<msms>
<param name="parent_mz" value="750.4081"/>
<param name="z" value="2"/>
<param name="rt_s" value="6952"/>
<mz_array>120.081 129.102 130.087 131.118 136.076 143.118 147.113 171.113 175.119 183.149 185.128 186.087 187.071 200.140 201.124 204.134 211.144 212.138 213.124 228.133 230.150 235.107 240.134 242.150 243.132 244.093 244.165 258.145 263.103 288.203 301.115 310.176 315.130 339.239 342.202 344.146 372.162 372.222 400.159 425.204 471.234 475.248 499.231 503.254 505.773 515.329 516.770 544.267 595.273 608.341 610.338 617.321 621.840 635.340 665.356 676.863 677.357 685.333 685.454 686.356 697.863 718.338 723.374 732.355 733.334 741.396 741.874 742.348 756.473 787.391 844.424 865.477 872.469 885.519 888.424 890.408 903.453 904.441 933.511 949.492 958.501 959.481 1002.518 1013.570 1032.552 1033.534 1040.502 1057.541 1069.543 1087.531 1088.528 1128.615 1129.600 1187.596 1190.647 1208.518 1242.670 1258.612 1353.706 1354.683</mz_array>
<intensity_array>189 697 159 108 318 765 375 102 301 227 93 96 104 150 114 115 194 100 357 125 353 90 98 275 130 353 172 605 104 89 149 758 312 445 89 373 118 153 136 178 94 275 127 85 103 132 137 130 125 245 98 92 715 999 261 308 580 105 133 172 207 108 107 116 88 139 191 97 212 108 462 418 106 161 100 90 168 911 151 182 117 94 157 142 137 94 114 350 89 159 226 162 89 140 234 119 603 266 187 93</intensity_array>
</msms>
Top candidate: [Carbamidomethyl]-LSPIKPGDPIDYK
Probability: 80%
Alternative assignments: none
Peak labels: {"y1-H2O": 129.102, "y1-NH3": 130.087, "imm Y": 136.076, "a1": 143.118, "y1": 147.113, "b1": 171.113, "int(PI-CO)": 183.149, "int(PI)": 211.144, "a2": 230.150, "b2-H2O": 240.134, "b2": 258.145, "y2": 310.176, "int(PIK)": 339.239, "y3": 425.204, "y9++": 516.770, "int(PGDPID)": 595.273, "int(PIKPGD)": 608.341, "y11++": 621.840, "y5": 635.340, "y12++": 665.356, "b12++": 677.357, "y6-H2O": 732.355, "y6-NH3": 733.334, "precursor-H2O++": 741.396, "b8": 865.477, "y8": 904.441, "b11": 1190.647, "y11": 1242.670, "b12": 1353.706}

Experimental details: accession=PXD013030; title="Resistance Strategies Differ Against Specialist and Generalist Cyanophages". The sample: organism: Synechococcus; treatment: uninfected. Proteins were cut into peptides with trypsin. Setup: Q Exactive, HCD.